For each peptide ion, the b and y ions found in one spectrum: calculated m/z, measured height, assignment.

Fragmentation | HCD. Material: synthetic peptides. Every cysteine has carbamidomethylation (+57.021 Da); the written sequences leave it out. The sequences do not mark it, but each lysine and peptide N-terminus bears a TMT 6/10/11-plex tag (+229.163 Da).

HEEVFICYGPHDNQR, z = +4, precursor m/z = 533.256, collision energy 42
[
175.119 : 21 (y1)
184.118 : 20 (b1^2)
248.639 : 46 (b2^2)
275.132 : 2 (y7^3)
303.178 : 8 (y2)
313.161 : 88 (b3^2)
335.157 : 39 (y5^2)
362.695 : 19 (b4^2)
367.229 : 100 (b1)
383.683 : 24 (y6^2)
412.194 : 24 (y7^2)
417.220 : 47 (y3)
436.229 : 3 (b5^2)
493.726 : 10 (y8^2)
496.272 : 44 (b2)
532.247 : 24 (y4)
573.741 : 11 (y9^2)
625.314 : 58 (b3)
630.283 : 2 (y10^2)
669.306 : 13 (y5)
724.383 : 17 (b4)
766.359 : 17 (y6)
823.381 : 28 (y7)
871.451 : 5 (b5)
986.444 : 13 (y8)
1146.474 : 8 (y9)
1259.559 : 1 (y10)
]

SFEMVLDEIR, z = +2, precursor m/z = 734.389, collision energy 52
[
175.119 : 81 (y1)
288.203 : 48 (y2)
317.202 : 37 (b1)
417.246 : 18 (y3)
464.271 : 26 (b2)
532.273 : 3 (y4)
593.313 : 100 (b3)
645.357 : 2 (y5)
724.354 : 37 (b4)
744.425 : 1 (y6)
823.422 : 8 (b5)
875.466 : 2 (y7)
1051.533 : 1 (b7)
]

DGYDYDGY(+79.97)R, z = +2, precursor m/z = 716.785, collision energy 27
[
175.119 : 17 (y1)
345.197 : 30 (b1)
402.219 : 4 (b2)
475.170 : 100 (y3)
565.282 : 6 (b3)
590.197 : 4 (y4)
680.309 : 64 (b4)
753.260 : 52 (y5)
843.372 : 8 (b5)
868.287 : 3 (y6)
958.399 : 65 (b6)
1015.421 : 6 (b7)
1031.351 : 3 (y7)
1088.372 : 19 (y8)
1258.450 : 8 (b8)
]

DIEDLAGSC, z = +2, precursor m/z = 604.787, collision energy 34
[
179.048 : 88 (y1)
266.081 : 30 (y2)
323.102 : 11 (y3)
345.197 : 10 (b1)
458.281 : 6 (b2)
587.324 : 8 (b3)
702.351 : 100 (b4)
815.435 : 57 (b5)
886.472 : 36 (b6)
943.493 : 22 (b7)
1030.525 : 13 (b8)
]

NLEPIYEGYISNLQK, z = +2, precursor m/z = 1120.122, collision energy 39
[
344.213 : 78 (b1)
376.276 : 37 (y1)
457.297 : 52 (b2)
504.334 : 24 (y2)
586.340 : 100 (b3)
617.418 : 15 (y3)
683.393 : 16 (b4)
731.461 : 11 (y4)
796.477 : 17 (b5)
818.493 : 26 (y5)
931.577 : 12 (y6)
959.540 : 7 (b6)
1088.583 : 9 (b7)
1094.641 : 3 (y7)
1145.604 : 7 (b8)
1151.662 : 10 (y8)
1280.705 : 7 (y9)
1308.667 : 5 (b9)
1421.751 : 2 (b10)
1443.768 : 5 (y10)
1653.905 : 5 (y12)
]

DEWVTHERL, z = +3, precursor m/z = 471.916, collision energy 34
[
277.656 : 36 (y4^2)
288.203 : 12 (y2)
328.180 : 25 (y5^2)
345.197 : 17 (b1)
377.714 : 3 (y6^2)
417.246 : 30 (y3)
470.754 : 1 (y7^2)
474.240 : 100 (b2)
499.251 : 1 (b6^2)
554.305 : 55 (y4)
563.772 : 1 (b7^2)
655.352 : 91 (y5)
660.319 : 96 (b3)
754.421 : 12 (y6)
759.387 : 19 (b4)
860.435 : 4 (b5)
]

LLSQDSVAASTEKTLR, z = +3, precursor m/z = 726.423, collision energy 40
[
175.119 : 85 (y1)
288.203 : 11 (y2)
343.254 : 97 (b1)
373.758 : 19 (y4^2)
389.251 : 9 (y3)
438.279 : 6 (y5^2)
456.338 : 76 (b2)
488.803 : 5 (y6^2)
532.319 : 10 (y7^2)
543.370 : 39 (b3)
567.838 : 8 (y8^2)
603.356 : 19 (y9^2)
652.890 : 8 (y10^2)
671.429 : 22 (b4)
696.406 : 41 (y11^2)
753.920 : 6 (y12^2)
786.456 : 100 (b5)
817.949 : 7 (y13^2)
861.465 : 20 (y14^2)
873.488 : 81 (b6)
875.551 : 10 (y5)
895.009 : 6 (b13^2)
918.007 : 20 (y15^2)
972.556 : 21 (b7)
976.599 : 16 (y6)
1002.075 : 13 (b15^2)
1043.593 : 16 (b8)
1063.631 : 38 (y7)
1114.631 : 9 (b9)
1134.668 : 46 (y8)
1201.663 : 4 (b10)
1205.705 : 63 (y9)
1304.774 : 12 (y10)
1391.806 : 16 (y11)
1431.753 : 3 (b12)
1506.833 : 12 (y12)
1634.891 : 4 (y13)
1721.923 : 6 (y14)
]

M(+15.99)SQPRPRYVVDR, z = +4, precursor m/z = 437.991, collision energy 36
[
175.119 : 100 (y1)
290.146 : 17 (y2)
377.206 : 7 (b1)
386.556 : 14 (y9^3)
389.214 : 52 (y3)
404.227 : 3 (y6^2)
429.242 : 41 (y10^3)
452.754 : 72 (y7^2)
458.253 : 48 (y11^3)
464.238 : 7 (b2)
488.283 : 24 (y4)
549.806 : 7 (b7^2)
651.346 : 21 (y5)
686.876 : 3 (y11^2)
730.406 : 10 (b10^2)
]